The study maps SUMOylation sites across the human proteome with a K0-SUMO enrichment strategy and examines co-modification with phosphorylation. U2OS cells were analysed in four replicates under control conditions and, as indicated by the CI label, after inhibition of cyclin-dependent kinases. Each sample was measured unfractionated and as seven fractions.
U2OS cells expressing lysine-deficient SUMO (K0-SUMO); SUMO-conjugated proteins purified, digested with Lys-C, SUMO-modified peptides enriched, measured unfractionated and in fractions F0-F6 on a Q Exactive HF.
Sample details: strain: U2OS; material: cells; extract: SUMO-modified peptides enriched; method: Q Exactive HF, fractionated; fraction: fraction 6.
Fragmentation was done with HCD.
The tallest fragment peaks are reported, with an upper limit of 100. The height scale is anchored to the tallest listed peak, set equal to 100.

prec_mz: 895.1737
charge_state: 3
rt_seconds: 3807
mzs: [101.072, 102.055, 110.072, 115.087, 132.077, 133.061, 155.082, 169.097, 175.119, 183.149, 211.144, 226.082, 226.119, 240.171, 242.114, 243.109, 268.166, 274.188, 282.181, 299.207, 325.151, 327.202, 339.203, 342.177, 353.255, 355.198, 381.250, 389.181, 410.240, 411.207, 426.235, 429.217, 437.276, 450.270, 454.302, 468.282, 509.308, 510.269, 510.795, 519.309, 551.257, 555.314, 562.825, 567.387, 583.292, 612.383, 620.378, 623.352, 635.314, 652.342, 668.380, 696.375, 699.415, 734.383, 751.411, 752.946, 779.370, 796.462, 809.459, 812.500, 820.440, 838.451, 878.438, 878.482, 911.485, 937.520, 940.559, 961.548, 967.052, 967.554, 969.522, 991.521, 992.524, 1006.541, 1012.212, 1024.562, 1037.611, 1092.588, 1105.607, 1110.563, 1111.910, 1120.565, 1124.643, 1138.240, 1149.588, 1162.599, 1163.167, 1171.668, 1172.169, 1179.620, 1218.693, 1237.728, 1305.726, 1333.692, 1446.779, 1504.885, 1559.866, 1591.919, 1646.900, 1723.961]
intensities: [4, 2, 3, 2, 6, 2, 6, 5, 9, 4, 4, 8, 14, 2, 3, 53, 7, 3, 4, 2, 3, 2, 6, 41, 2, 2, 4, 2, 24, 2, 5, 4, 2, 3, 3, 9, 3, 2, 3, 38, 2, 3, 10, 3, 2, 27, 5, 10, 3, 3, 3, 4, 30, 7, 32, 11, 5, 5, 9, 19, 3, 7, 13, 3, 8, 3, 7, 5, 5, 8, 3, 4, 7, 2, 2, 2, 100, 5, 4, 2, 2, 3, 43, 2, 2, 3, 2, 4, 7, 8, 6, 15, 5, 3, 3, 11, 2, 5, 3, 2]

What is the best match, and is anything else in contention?
NQVPALQPIMSPGLLSPQLSPQLVR (0.99)

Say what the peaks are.
y9 = 1037.611, b2 = 243.109, y10 = 1124.643, b3 = 342.177, y9++ = 519.309, b7 = 751.411, y6 = 699.415, y5 = 612.383, int(PALQ) = 410.240, y7 = 812.500, y11 = 1237.728, int(QP) = 226.119, y14++ = 752.946, y14 = 1504.885, b6 = 623.352, y10++ = 562.825, y1 = 175.119, int(PGLLS) = 468.282, b2-NH3 = 226.082, b11 = 1179.620, y18++ M+1 = 967.554, y22++ M+1 = 1172.169, b7-NH3 = 734.383, y8 = 940.559, int(VPA) = 268.166, int(LQP) = 339.203, int(PG) = 155.082, y18++ = 967.052, int(LSPQ) = 426.235, y15 = 1591.919, y15++ = 796.462, int(PALQPI) = 620.378, b10 = 1092.588, int(PA) = 169.097, b9 = 961.548, int(VPAL) = 381.250, int(PI-CO) = 183.149, int(PAL) = 282.181, y22++ = 1171.668, int(PI) = 211.144, Q immonium = 101.072, int(PIMS) = 429.217, y2 = 274.188, b13 = 1333.692, b3-NH3 = 325.151, y9-NH3++ = 510.795, int(SPG) = 242.114, b11-NH3 = 1162.599, b16 = 1646.900, b14 = 1446.779, int(SPGL) = 355.198, b5 = 510.269, int(PIMSPG) = 583.292, b15 = 1559.866

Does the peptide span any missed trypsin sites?
Missed cleavages: none.